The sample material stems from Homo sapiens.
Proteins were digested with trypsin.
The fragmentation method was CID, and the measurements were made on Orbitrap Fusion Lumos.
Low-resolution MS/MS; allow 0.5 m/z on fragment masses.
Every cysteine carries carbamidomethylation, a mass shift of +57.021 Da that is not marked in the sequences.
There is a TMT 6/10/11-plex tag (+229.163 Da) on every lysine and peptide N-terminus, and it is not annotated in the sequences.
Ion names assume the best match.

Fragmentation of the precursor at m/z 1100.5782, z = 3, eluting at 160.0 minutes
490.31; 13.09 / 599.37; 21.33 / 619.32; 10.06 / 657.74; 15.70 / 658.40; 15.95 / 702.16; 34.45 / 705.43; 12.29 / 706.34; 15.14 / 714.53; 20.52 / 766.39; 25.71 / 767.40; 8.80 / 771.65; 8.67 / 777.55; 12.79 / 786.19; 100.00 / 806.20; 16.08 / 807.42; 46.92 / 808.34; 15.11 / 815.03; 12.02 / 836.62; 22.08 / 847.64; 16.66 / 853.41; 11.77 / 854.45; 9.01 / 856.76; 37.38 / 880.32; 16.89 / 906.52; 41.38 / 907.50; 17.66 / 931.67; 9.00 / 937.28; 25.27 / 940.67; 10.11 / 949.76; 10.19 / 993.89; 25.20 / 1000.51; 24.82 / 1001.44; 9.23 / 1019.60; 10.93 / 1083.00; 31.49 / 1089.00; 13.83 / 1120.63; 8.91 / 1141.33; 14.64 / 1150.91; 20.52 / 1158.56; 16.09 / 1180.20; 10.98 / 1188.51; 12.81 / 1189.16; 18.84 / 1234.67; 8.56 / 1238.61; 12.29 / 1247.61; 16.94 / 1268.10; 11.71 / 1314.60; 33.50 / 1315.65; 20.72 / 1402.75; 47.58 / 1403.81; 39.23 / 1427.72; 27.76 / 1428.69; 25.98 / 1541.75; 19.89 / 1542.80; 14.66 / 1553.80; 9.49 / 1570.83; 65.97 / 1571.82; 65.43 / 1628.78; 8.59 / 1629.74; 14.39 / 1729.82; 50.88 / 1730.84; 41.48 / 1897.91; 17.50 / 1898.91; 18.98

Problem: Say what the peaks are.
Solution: 490.31 y2, 706.34 y4, 807.42 y5, 906.52 y6, 1019.60 y7, 1120.63 y8, 1234.67 y9, 1402.75 y11, 702.16 y11++, 1570.83 y13, 786.19 y13++, 836.62 y14++, 880.32 y15++, 937.28 y16++, 993.89 y17++, 1150.91 y21++, 1268.10 y23++, 766.39 b6, 853.41 b7, 1000.51 b8, 1158.56 b10, 1314.60 b12, 1427.72 b13, 714.53 b13++, 1541.75 b14, 771.65 b14++, 1628.78 b15, 815.03 b15++, 1729.82 b16, 1897.91 b18, 949.76 b18++, 1141.33 b22++, 1247.61 b24++, 1553.80 y13-NH3, 856.76 b16-H2O++, 940.67 b18-H2O++, 619.32 y3 or b5, 767.40 b6 isotope, 808.34 y5 isotope, 907.50 y6 isotope, 1001.44 b8 isotope, 1315.65 b12 isotope, 1403.81 y11 isotope, 1428.69 b13 isotope, 1542.80 b14 isotope, 1571.82 y13 isotope, 1730.84 b16 isotope, 1898.91 b18 isotope

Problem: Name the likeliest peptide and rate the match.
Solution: SSSAGFSFGTGVINSTPAPANTIVTSENK
Match confidence: 99%
Competing matches: none in contention

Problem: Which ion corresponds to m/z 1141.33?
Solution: The signal at m/z 1141.33 corresponds to b22++, namely the first 22 residues (SSSAGFSFGTGVINSTPAPANT), charge 2+.